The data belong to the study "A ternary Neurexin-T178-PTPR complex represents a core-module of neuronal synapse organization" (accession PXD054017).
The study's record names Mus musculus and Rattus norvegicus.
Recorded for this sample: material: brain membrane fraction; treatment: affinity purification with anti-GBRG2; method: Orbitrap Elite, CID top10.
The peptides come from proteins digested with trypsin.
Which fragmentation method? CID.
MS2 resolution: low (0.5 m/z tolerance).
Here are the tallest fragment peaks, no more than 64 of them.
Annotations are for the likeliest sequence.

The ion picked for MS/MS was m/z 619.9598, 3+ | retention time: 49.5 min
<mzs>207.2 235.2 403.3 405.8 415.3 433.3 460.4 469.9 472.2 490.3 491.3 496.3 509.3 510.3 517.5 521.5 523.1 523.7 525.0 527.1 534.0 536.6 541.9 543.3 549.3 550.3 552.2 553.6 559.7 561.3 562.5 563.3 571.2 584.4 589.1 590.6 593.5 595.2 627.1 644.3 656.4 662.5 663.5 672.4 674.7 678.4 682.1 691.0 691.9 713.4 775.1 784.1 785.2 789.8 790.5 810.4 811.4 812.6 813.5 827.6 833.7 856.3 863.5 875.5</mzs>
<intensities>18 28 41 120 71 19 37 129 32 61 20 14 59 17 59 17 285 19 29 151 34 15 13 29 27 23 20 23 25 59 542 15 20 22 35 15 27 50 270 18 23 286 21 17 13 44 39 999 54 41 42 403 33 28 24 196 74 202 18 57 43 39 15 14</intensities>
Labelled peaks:
405.8 y8++
469.9 y9++
509.3 y5
510.3 y5 M+1
523.1 y15+++
534.0 y10++
562.5 y11++
627.1 y12++
656.4 y6
662.5 y13++
691.0 y14++
713.4 y7
784.1 y15++
810.4 y8
811.4 y8 M+1
827.6 y16++
Candidate: [Carbamidomethyl]-FSWGAEGQKPGFGYGGR
Probability: 0.55
Alternatives: FSWGAEGQK[Carbamidomethyl]PGFGYGGR (0.05); anything else (0.40)
The site of the modification is ambiguous.